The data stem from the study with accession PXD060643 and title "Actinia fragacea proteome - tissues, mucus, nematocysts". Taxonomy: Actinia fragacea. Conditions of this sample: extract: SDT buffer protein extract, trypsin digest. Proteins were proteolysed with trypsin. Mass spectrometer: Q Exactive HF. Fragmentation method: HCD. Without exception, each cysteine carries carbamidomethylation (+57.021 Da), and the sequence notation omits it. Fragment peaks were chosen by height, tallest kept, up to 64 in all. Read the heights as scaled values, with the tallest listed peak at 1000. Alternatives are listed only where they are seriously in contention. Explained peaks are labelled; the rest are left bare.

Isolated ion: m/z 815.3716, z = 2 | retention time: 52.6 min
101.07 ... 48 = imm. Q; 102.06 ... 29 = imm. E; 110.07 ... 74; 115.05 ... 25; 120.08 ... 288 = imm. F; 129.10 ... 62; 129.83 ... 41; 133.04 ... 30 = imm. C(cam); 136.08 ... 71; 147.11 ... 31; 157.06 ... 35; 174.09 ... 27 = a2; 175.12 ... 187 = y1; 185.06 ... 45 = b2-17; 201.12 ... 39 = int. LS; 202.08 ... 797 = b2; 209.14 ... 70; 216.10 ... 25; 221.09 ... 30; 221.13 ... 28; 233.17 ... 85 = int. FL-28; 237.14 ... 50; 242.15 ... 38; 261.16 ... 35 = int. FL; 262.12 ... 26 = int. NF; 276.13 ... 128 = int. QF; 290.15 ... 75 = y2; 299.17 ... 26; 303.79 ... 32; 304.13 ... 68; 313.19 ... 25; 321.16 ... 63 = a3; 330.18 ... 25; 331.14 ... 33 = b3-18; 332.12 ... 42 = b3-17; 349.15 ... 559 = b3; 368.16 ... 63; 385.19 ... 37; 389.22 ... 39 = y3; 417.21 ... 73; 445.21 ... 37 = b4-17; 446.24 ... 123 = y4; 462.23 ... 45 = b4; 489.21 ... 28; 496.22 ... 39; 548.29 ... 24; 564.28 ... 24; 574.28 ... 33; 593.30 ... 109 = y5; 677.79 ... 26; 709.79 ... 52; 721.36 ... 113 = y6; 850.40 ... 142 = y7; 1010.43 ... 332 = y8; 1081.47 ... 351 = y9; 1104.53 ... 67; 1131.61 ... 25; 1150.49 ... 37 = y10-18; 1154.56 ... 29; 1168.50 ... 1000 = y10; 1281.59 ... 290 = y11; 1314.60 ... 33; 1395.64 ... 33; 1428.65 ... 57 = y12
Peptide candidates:
* SNFLSACEQFGVDR (99%)
Modifications: only the fixed ones; Chemical formula: C69H104N20O24S; Monoisotopic mass: 1628.7253 Da; Precursor neutral mass: 1628.729 Da; Peptide ends: one end was not made by the enzyme